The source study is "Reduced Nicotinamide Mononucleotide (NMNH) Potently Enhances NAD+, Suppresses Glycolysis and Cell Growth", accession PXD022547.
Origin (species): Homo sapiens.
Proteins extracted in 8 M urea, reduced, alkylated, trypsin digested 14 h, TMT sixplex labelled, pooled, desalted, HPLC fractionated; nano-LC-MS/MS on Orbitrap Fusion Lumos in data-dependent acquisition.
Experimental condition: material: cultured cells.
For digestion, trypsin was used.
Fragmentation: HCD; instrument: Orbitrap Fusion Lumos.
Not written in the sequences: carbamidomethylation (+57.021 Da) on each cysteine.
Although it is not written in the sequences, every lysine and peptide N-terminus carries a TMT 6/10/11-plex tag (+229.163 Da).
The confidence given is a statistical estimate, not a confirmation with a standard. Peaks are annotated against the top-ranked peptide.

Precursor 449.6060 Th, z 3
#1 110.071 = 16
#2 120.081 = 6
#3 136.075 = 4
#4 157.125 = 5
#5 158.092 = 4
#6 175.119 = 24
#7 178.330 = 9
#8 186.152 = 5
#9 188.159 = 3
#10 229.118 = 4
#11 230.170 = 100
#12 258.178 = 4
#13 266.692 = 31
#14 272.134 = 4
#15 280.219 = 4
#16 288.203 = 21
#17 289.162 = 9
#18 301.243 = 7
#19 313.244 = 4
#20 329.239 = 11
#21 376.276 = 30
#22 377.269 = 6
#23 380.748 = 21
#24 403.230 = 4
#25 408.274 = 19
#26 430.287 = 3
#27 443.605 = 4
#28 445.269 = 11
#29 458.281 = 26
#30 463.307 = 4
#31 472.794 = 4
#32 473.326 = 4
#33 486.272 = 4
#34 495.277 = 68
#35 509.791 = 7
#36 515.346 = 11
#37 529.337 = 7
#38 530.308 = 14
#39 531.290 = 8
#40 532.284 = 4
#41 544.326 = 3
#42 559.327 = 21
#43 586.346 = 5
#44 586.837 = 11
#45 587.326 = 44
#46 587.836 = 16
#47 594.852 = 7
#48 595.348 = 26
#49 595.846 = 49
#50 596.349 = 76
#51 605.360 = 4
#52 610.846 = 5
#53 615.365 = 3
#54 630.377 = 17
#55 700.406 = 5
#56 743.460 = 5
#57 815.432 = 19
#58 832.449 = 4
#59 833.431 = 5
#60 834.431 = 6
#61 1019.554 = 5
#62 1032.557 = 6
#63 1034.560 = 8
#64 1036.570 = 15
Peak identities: y1 +K 376.276, y2^2 +R 266.692, y4^2 +LD 380.748, y5^2 +E 445.269, y6^2 +E 509.791, b1 +V 329.239, b2 +E 458.281, b3 +E 587.326, b4 +L 700.406, b5 +D 815.432, b6^2 +R 486.272, y2-17 515.346, y2-17^2 258.178, y3-17 630.377, y4-17 743.460, a1 301.243, a2 430.287, a3 559.327, precursor-18^3 443.605, cleaved tag 230.170
Best candidate: VEELDRK
Confidence: 0.99
Runners-up: none in contention
Calculated monoisotopic mass: 1345.7971 Da
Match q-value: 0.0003
Protein match: Structural maintenance of chromosomes protein 3 (SMC3, Q9UQE7)
Location: 448-454
Protein's organism: Homo sapiens
Order taken from the database: none